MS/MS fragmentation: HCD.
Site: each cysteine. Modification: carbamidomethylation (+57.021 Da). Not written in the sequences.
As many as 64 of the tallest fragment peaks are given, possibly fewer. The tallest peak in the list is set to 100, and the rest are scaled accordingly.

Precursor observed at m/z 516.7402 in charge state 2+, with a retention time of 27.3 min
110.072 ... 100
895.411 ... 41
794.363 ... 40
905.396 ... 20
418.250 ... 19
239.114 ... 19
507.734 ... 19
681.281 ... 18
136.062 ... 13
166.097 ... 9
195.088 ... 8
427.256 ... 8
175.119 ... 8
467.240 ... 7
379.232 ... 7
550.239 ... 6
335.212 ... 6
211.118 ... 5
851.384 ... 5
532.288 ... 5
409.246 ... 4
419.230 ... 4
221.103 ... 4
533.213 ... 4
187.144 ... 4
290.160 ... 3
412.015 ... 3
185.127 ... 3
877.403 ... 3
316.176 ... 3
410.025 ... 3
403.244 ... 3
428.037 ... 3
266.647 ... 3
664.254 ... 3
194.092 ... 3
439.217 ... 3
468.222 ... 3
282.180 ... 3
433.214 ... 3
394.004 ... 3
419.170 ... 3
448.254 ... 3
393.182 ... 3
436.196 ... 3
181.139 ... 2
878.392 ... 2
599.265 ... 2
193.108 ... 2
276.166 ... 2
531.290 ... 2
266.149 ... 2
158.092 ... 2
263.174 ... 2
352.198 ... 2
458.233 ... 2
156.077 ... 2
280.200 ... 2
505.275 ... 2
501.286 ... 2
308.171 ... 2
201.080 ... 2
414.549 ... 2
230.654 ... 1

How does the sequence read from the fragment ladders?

The precursor has m/z 516.7402 and charge 2+, which gives a neutral mass of 1031.466 Da.

From a start of water plus a proton (19.018), the y ions read from the C-terminal end:
y1 175.119: +156.101 = R
y2 276.166: +101.047 = T
y3 436.196: +160.030 = C(+57.02)
y4 550.239: +114.043 = N
y5 681.281: +131.042 = M
y6 794.363: +113.082 = L/I
y7 895.411: +101.048 = T
Remainder from the last y ion to MH+: 137.06 = H

b ions in order from the N-terminus, measured from a proton (1.007):
b2 239.114: +238.107 = a gap, perhaps H + T
b3 352.198: +113.084 = L/I

Match = HTIMNCTR, mass (calc.) = 1031.464 Da. Caveat: nothing in these steps tells L from I.

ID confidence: very strong
Fragment ions: 110.072: imm. H | 158.092: y1-NH3 | 175.119: y1 | 211.118: a2 | 221.103: b2-H2O | 239.114: b2 | 276.166: y2 | 352.198: b3 | 419.170: y3-NH3 | 436.196: y3 | 507.734: precursor-H2O++ | 533.213: y4-NH3 | 550.239: y4 | 664.254: y5-NH3 | 681.281: y5 | 794.363: y6 | 877.403: y7-H2O | 878.392: y7-NH3 | 895.411: y7